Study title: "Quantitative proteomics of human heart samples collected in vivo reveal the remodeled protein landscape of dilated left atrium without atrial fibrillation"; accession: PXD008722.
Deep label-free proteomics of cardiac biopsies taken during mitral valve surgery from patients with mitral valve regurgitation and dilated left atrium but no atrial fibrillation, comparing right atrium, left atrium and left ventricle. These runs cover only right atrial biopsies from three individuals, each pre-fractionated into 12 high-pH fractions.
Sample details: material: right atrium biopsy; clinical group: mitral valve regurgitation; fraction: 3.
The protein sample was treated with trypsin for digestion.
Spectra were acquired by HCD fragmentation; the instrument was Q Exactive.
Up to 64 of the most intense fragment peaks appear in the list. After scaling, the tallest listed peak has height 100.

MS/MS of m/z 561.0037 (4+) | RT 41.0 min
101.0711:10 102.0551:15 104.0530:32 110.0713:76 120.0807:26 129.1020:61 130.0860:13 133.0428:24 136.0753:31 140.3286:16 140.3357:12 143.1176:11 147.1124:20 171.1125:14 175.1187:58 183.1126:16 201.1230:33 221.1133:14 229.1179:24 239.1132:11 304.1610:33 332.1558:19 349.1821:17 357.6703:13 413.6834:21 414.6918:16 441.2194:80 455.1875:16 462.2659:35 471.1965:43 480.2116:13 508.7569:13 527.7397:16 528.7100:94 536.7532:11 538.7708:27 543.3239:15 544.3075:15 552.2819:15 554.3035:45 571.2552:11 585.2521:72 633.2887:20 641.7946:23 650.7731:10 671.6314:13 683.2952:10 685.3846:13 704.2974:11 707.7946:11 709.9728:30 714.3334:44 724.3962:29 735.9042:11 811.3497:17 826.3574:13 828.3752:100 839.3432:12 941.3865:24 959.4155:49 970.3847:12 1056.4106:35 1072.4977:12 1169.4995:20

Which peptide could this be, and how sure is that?
IDDGHRLC[+57.0215]SDLMNC[+57.0215]LHER (confident)

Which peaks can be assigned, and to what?
immonium E = 102.0551 | immonium M = 104.0530 | immonium H = 110.0713 | immonium C(cam) = 133.0428 | y1 = 175.1187 | a2 = 201.1230 | y3++ = 221.1133 | b2 = 229.1179 | y2 = 304.1610 | y5++ = 357.6703 | y6++ = 414.6918 | y3 = 441.2194 | y7++ = 480.2116 | b9++ = 527.7397 | y8++ = 536.7532 | y4 = 554.3035 | b10++ = 585.2521 | y15+++ = 633.2887 | b11++ = 641.7946 | y16+++ = 671.6314 | y17+++ = 709.9728 | y5 = 714.3334 | y6-NH3 = 811.3497 | y6 = 828.3752 | y7 = 959.4155 | y8 = 1072.4977 | b10 = 1169.4995

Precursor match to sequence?
With a calculated m/z of 561.0044, the error comes to -1.2 ppm.

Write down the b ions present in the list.
b2, b9, b10 and b11.

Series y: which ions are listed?
y1, y2, y3, y4, y5, y6, y7, y8, y15, y16 and y17.

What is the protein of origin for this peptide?
Protein kinase C and casein kinase substrate in neurons protein 2 (PACSIN2, Q9UNF0), residues 31 to 48.